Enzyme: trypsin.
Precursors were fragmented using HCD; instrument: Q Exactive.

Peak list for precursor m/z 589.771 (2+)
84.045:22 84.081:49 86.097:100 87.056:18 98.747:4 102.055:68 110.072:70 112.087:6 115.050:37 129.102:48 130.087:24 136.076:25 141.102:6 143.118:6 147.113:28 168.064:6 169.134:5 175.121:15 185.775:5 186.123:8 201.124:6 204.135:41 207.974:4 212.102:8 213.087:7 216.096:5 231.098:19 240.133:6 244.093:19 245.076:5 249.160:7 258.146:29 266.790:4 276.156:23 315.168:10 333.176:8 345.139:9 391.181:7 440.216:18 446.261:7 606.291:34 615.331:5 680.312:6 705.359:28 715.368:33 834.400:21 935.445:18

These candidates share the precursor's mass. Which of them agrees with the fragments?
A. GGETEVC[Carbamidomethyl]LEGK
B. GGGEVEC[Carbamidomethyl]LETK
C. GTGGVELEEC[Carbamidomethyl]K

Option A. Per candidate, the matched b and y ions number 11 for A, 2 for B and 2 for C.

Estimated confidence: 0.99
Annotation: 84.045 (imm(E-H2O)) | 84.081 (imm(K-NH3)) | 86.097 (imm(L/I)) | 87.056 (a2) | 102.055 (imm(E)) | 115.050 (b2) | 129.102 (y1-H2O) | 130.087 (y1-NH3) | 147.113 (y1) | 186.123 (y2-H2O) | 204.135 (y2) | 213.087 (internal ET-H2O) | 216.096 (a3) | 231.098 (internal ET) | 244.093 (b3) | 315.168 (y3-H2O) | 333.176 (y3) | 345.139 (b4) | 446.261 (y4) | 606.291 (y5) | 705.359 (y6) | 834.400 (y7) | 935.445 (y8)